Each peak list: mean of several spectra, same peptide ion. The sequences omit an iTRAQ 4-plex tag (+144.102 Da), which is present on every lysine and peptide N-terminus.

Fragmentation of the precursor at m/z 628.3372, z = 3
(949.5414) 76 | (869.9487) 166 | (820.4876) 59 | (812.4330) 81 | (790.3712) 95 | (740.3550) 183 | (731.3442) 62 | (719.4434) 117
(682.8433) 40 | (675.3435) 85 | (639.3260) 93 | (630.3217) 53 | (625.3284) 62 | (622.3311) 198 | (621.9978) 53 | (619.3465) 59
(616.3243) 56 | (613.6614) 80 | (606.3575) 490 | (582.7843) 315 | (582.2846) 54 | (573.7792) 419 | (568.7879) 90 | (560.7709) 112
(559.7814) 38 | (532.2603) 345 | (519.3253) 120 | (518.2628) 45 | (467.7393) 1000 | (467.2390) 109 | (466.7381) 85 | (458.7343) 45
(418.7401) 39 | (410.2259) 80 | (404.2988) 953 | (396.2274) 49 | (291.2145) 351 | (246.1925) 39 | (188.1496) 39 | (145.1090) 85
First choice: DASKEDETISDIK
Chance of being right: 0.99
Next best: -
PTMs: only the fixed ones
Chemical formula: C71[13C]9H135N18[15N]3O30
Share of listed intensity explained: 78%
Bonds covered: 9 of 12
Order not fixed by the main ion series: A2-E5
Fragment ions: 145.11 is cleaved tag, 291.21 is y(1), 404.30 is y(2), 410.23 is b(5)(2+), 458.73 is b(6)-H2O(2+), 467.74 is b(6)(2+), 519.33 is y(3), 532.26 is b(7)(2+), 573.78 is b(8)-H2O(2+), 582.78 is b(8)(2+), 606.36 is y(4), 622.33 is precursor-H2O(3+), 630.32 is b(9)-H2O(2+), 639.33 is b(9)(2+), 682.84 is b(10)(2+), 719.44 is y(5), 731.34 is b(11)-H2O(2+), 740.36 is b(11)(2+), 812.43 is y(12)(2+), 820.49 is y(6)

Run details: Organism(s): Plasmodium falciparum. Acquired with HCD fragmentation.